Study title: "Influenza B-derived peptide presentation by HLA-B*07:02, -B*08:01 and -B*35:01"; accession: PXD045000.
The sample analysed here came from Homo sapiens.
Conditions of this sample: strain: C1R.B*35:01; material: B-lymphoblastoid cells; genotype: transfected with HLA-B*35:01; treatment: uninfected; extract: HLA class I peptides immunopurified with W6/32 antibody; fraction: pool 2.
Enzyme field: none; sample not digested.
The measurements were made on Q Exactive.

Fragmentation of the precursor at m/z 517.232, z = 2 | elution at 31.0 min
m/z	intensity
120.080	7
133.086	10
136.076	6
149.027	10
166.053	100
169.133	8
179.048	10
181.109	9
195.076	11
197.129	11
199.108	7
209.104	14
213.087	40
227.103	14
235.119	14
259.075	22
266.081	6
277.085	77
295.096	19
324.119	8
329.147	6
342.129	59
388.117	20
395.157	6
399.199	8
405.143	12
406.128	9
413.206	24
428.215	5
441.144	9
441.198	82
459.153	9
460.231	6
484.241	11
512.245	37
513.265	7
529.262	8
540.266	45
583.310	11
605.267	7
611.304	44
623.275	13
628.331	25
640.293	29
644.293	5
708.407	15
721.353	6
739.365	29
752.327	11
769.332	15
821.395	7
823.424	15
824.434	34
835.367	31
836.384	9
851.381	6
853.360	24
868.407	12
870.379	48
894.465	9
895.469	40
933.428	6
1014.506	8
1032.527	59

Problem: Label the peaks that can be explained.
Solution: y_1 +M(+15.99) (166.053) | y_2 +E (295.096) | b_2 +VP (197.129) | b_4 +ED (441.198) | b_5 +V (540.266) | b_6 +A (611.304) | b_7 +Q (739.365) | b_8 +E (868.407) | y_2-H2O (277.085) | y_3-H2O (405.143) | y_3-NH3 (406.128) | y_5-CH4SO (529.262) | y_6-CH4SO (644.293) | b_7-H2O (721.353) | b_8-NH3 (851.381) | a_2 (169.133) | a_4 (413.206) | a_6 (583.310) | internal-PED-H2O (324.119) | internal-AQE (329.147) | internal-PED (342.129) | internal-VAQE (428.215) | internal-PEDVAQ (640.293)

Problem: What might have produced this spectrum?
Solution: VPEDVAQEM(+15.99)
Confidence: confident
Other candidates: n/a